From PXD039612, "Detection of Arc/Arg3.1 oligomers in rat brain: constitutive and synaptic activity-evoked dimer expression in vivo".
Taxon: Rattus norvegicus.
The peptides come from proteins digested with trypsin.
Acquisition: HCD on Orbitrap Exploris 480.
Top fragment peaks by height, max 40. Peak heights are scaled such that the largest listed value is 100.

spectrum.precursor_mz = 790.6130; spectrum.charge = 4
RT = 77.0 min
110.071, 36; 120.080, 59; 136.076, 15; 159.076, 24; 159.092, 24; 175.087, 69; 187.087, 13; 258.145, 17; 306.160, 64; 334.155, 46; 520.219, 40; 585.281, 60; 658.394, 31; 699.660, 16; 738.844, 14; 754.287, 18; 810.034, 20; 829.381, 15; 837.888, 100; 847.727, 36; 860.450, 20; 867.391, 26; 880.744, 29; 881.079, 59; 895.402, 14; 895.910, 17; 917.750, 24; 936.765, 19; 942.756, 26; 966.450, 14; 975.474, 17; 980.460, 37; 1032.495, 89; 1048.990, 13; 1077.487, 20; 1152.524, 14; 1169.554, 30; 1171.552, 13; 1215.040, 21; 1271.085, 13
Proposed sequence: FWE(cam)VISDEHGIDPTGSYHGDSDLQLER (80%)
Observed mass: 3158.423 Da
Peak annotations:
110.071, 36 "imm. H"; 120.080, 59 "imm. F"; 136.076, 15 "imm. Y"; 159.076, 24 "internal TG"; 159.092, 24 "imm. W"; 175.087, 69 "n/a"; 187.087, 13 "n/a"; 258.145, 17 "n/a"; 306.160, 64 "a2"; 334.155, 46 "b2"; 520.219, 40 "b3"; 585.281, 60 "y10^2"; 658.394, 31 "y5"; 699.660, 16 "y19^3"; 738.844, 14 "y13^2"; 754.287, 18 "n/a"; 810.034, 20 "y22^3"; 829.381, 15 "y15-NH3^2"; 837.888, 100 "y15^2"; 847.727, 36 "y23^3"; 860.450, 20 "y7"; 867.391, 26 "n/a"; 880.744, 29 "y24^3"; 881.079, 59 "y24^3 isotope"; 895.402, 14 "y16^2"; 895.910, 17 "y16^2 isotope"; 917.750, 24 "n/a"; 936.765, 19 "n/a"; 942.756, 26 "y25^3"; 966.450, 14 "n/a"; 975.474, 17 "y8"; 980.460, 37 "y18^2"; 1032.495, 89 "y9"; 1048.990, 13 "y19^2"; 1077.487, 20 "n/a"; 1152.524, 14 "y10-NH3"; 1169.554, 30 "y10"; 1171.552, 13 "n/a"; 1215.040, 21 "n/a"; 1271.085, 13 "y23^2"